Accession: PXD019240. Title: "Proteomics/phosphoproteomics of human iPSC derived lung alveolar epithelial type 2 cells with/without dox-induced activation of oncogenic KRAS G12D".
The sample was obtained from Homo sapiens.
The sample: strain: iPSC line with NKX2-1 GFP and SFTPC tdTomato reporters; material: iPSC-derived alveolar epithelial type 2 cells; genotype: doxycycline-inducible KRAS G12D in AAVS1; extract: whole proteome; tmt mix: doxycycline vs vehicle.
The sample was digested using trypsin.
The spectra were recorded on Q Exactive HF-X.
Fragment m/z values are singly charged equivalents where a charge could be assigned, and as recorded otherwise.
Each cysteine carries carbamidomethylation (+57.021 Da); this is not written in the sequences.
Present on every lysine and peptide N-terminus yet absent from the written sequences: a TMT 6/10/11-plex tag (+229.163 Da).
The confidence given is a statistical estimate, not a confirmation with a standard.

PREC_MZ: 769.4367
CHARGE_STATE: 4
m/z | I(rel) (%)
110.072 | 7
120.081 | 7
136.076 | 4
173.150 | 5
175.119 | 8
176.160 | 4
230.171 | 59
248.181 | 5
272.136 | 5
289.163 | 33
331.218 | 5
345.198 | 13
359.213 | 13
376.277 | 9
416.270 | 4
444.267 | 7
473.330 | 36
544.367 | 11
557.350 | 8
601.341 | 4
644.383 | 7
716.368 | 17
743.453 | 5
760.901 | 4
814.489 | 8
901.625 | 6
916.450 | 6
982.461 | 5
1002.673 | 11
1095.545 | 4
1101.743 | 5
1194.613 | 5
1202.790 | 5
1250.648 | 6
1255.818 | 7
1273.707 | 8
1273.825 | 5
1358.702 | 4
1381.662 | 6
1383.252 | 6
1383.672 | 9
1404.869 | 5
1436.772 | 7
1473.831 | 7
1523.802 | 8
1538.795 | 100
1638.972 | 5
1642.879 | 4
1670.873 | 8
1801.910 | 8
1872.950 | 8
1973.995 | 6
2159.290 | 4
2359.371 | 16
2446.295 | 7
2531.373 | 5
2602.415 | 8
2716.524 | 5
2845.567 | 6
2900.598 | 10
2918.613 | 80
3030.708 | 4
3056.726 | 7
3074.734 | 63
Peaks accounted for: 376.277 -> y1 | 473.330 -> y2 | 544.367 -> y3 | 901.625 -> y4 | 1002.673 -> y5 | 1101.743 -> y6 | 1202.790 -> y7 | 1273.825 -> y8 | 1404.869 -> y9 | 1638.972 -> y11 | 2159.290 -> y13 | 2359.371 -> y15 | 2716.524 -> y18 | 359.213 -> b1 | 601.341 -> b3 | 716.368 -> b4 | 916.450 -> b6 | 1273.707 -> b7 | 1436.772 -> b8 | 1523.802 -> b9 | 1670.873 -> b10 | 1801.910 -> b11 | 1872.950 -> b12 | 1973.995 -> b13 | 2531.373 -> b16 | 2602.415 -> b17 | 1255.818 -> y8-H2O | 331.218 -> a1 | 1642.879 -> a10 | 3074.734 -> p | 120.081 -> immonium F | 136.076 -> immonium Y | 230.171 -> whole tag
Best match: EIEDAEKYSFMATVTKAPK
Estimated confidence: very strong, 99%
Close rivals: none
PTMs: only the fixed ones; Chemical formula: C128[13C]16H232N26[15N]4O40S; Precursor mass error: -0.1 ppm; Backbone bonds with an ion: 16 of 18; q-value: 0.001; Protein's organism: Homo sapiens; Order not shown by the fragments: I2-E3, A5-E6